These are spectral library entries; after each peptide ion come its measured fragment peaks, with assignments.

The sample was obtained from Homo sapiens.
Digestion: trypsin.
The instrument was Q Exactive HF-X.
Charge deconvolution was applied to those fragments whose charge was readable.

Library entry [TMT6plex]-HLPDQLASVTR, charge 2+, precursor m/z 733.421
101.071   3 "imm. Q"; 102.055   3
110.072   8 "imm. H"; 112.087   4 "imm. R-NH3"
116.071   2; 136.076   3
155.126   4; 156.124   4
158.093   6 "y(1)-NH3"; 158.130   3
158.137   4; 173.150   11
175.120   30 "y(1)"; 175.157   5
176.160   8; 186.154   5
188.160   6; 213.088   3 "int. PD"
227.067   3; 229.168   3
230.171   100 "cleaved tag"; 248.182   4
259.141   7 "y(2)-NH3"; 276.167   3 "y(2)"
288.204   3; 301.208   3
316.115   7; 339.235   22 "a(1)"
341.146   10 "int. PDQ"; 343.255   3
355.214   3; 358.210   2 "y(3)-NH3"
367.230   79 "b(1)"; 376.277   7
387.152   2; 396.733   4
452.320   7 "a(2)"; 454.230   6 "int. LPDQ"
462.269   3 "y(4)"; 473.330   4
480.314   37 "b(2)"; 525.269   4 "int. PDQLA"
533.305   3 "y(5)"; 646.389   3 "y(6)"
692.395   11 "b(4)"; 756.439   3 "y(7)-H2O"
757.426   3 "y(7)-NH3"; 775.453   7
820.454   23 "b(5)"; 889.477   4 "y(8)"
905.543   3 "a(6)"; 933.538   10 "b(6)"
986.530   58 "y(9)"; 1004.576   7 "b(7)"
1073.596   9 "b(8)-H2O"; 1099.614   25 "y(10)"
1236.673   12; 1290.690   4
1293.695   3; 1307.707   18
1309.711   34; 1447.824   2
1465.836   67 "precursor"; 1547.892   34
Chance of being right: 99%

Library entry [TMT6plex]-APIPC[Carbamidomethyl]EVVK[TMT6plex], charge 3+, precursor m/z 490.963
101.071   2; 102.055   9 "imm. E"
110.071   5; 115.087   23
120.081   4; 133.043   5 "imm. C(cam)"
146.093   3; 167.082   12
171.150   3; 173.150   3
175.119   11; 188.160   2
198.124   6; 199.634   2
201.124   2; 214.635   6
226.119   11; 230.096   16 "int. PC[Carbamidomethyl]-CO"
230.171   48 "cleaved tag"; 242.179   3
248.181   3; 258.091   18 "int. PC[Carbamidomethyl]"
273.213   7 "a(1)"; 288.204   14
290.081   7 "int. C[Carbamidomethyl]E"; 296.125   7
301.208   42 "b(1)"; 343.256   4
354.271   3; 359.139   3
376.277   55 "y(1)"; 387.134   16 "int. PC[Carbamidomethyl]E"
398.261   24 "b(2)"; 414.291   5
447.313   3; 473.333   3
475.345   59 "y(2)"; 483.350   33 "a(3)"
511.345   100 "b(3)"; 574.414   19 "y(3)"
669.451   3; 677.421   9
685.445   2 "y(4)-H2O"; 703.457   13 "y(4)"
740.435   3 "a(5)"; 768.431   4 "b(5)"
863.488   5 "y(5)"; 869.476   3 "a(6)"
897.473   8 "b(6)"; 988.639   3
996.538   4 "b(7)"; 1085.690   21
1088.596   3; 1113.578   8
1156.583   6; 1160.607   4
1162.600   5; 1241.675   3
1245.722   9; 1312.709   12
1315.717   35; 1356.755   5
1373.783   3; 1470.836   37
Chance of being right: 99%

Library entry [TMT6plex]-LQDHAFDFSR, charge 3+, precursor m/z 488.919
101.071   2 "imm. Q"; 110.071   100 "imm. H"
112.087   3 "imm. R-NH3"; 115.087   2
116.071   2; 120.081   20 "imm. F"
136.076   3; 158.093   8 "y(1)-NH3"
173.150   3; 175.119   20 "y(1)"
176.160   1; 181.109   2 "int. HA-CO"
186.153   2; 188.160   2
190.061   2; 191.118   4 "int. AF-CO"
207.113   1 "int. FS-CO"; 209.104   2 "int. HA"
214.776   3; 219.113   3 "int. AF"
225.099   6; 230.171   39 "cleaved tag"
235.108   8 "int. FS"; 235.119   2
236.067   2; 245.125   9 "y(2)-NH3"
248.181   4; 262.151   4 "y(2)"
263.103   8 "int. FD"; 315.260   6 "a(1)"
317.204   2; 329.235   2
330.687   2; 334.141   7 "int. AFD"
343.255   16 "b(1)"; 358.229   2
360.245   3; 360.281   5
376.276   15; 386.261   6
388.240   5; 391.209   2 "y(3)-H2O"
392.193   5 "y(3)-NH3"; 409.220   31 "y(3)"
443.318   3 "a(2)"; 471.314   16 "b(2)"
471.349   2; 507.220   2 "y(4)-NH3"
514.356   6; 524.247   10 "y(4)"
569.314   2 "b(3)-NH3"; 586.341   68 "b(3)"
671.316   20 "y(5)"; 677.395   15
678.375   4; 695.405   54 "a(4)"
705.389   6 "b(4)-H2O"; 723.400   23 "b(4)"
742.354   19 "y(6)"; 794.437   4 "b(5)"
879.413   3 "y(7)"; 1056.533   3 "b(7)"
1246.672   2; 1308.845   2
Chance of being right: 99%